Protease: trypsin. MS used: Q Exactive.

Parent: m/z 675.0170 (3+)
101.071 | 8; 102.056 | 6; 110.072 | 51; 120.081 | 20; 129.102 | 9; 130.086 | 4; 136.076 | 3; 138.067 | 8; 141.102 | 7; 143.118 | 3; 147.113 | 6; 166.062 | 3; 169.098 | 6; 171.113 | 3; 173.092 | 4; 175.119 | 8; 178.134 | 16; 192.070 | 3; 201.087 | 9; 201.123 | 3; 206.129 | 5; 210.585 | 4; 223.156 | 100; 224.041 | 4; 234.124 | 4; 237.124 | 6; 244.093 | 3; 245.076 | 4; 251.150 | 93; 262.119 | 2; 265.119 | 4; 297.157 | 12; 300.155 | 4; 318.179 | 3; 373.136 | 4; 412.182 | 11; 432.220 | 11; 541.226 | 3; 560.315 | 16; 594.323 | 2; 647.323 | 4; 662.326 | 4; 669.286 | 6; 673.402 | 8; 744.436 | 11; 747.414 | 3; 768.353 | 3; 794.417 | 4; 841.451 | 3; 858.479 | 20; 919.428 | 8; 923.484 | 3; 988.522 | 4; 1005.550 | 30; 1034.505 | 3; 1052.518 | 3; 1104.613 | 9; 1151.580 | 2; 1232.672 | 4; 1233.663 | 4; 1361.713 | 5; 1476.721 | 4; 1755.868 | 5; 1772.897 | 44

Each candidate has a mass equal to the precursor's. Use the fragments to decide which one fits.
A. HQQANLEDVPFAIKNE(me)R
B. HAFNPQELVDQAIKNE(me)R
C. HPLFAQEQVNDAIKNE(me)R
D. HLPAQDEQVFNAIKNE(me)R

D, which is HLPAQDEQVFNAIKNE(me)R. Matched b and y ions: 6 for A, 6 for B, 6 for C and 15 for D.

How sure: very likely
Interpreted peaks: 101.071 = imm. Q | 102.056 = imm. E | 110.072 = imm. H | 120.081 = imm. F | 141.102 = PA-CO internal | 169.098 = PA internal | 175.119 = y1 | 223.156 = a2 | 234.124 = FN-CO internal | 244.093 = QD internal | 245.076 = DE internal | 251.150 = b2 | 262.119 = FN internal | 297.157 = PAQ internal | 318.179 = y2 | 373.136 = QDE internal | 412.182 = PAQD internal | 432.220 = y3 | 541.226 = PAQDE internal | 560.315 = y4 | 662.326 = b6 | 669.286 = PAQDEQ internal | 673.402 = y5 | 744.436 = y6 | 841.451 = y7-NH3 | 858.479 = y7 | 919.428 = b8 | 988.522 = y8-NH3 | 1005.550 = y8 | 1104.613 = y9 | 1232.672 = y10 | 1361.713 = y11 | 1755.868 = y15-NH3 | 1772.897 = y15